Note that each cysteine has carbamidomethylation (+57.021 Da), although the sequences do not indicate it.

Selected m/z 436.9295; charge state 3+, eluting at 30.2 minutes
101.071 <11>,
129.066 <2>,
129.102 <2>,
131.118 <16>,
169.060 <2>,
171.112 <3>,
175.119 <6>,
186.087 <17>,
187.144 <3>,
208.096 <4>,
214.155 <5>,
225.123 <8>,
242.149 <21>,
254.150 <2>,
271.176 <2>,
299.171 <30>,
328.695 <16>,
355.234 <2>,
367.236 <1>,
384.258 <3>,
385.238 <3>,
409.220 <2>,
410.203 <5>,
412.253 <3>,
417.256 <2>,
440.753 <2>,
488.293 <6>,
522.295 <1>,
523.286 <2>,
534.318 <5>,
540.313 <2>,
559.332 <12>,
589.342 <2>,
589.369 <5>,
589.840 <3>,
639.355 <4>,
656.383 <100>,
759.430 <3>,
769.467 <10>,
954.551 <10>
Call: LQLGQLPAANKR (prob. 0.99)
Modifications: none
Formula: C57H101N19O16
Calculated monoisotopic mass: 1307.7674 Da
Error: -0.5 ppm
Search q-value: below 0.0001
Peak annotations: 175.12 y1 | 417.26 y3 | 488.29 y4 | 559.33 y5 | 656.38 y6 | 328.70 y6++ | 769.47 y7 | 385.24 y7++ | 954.55 y9 | 534.32 y10++ | 242.15 b2 | 355.23 b3 | 412.25 b4 | 540.31 b5 | 639.36 y6-NH3 | 440.75 y8-NH3++ | 589.84 y11-NH3++ | 225.12 b2-NH3 | 523.29 b5-NH3 | 214.16 a2 | 384.26 a4 | 171.11 internal-LG | 186.09 internal-GQ | 299.17 internal-QLG | 101.07 imm. Q

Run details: Organism of origin: Sordaria macrospora. Sample details: strain: R19027 (wild type); genotype: wild type; genome: PRJNA391581; material: mycelium; time: 7 days; medium: BMM liquid medium; method: trypsin digestion, pH 8. Proteins were subjected to digestion with trypsin.